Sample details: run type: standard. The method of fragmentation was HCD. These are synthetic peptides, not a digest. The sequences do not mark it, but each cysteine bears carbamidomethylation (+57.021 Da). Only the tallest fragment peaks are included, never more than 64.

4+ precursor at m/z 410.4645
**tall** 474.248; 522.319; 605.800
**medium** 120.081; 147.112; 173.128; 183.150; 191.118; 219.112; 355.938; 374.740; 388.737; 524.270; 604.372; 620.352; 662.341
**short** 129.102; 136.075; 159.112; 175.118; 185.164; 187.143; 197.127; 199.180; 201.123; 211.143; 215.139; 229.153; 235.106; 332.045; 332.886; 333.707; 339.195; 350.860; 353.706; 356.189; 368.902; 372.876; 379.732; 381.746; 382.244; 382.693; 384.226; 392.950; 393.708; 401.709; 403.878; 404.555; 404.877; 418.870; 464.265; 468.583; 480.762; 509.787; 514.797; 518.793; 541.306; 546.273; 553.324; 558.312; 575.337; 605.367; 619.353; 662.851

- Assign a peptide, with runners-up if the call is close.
  AFPIYSSYLRHER
Confidence: 99%
Alternative assignments: n/a

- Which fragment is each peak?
  imm F: 120.081
imm Y: 136.075
y1: 175.118
a2: 191.118
b2: 219.112
y11^4: 355.938
y11^4 M+1: 356.189
y11^3: 474.248
y8^2: 524.270
y9^2: 605.800
y10^2: 662.341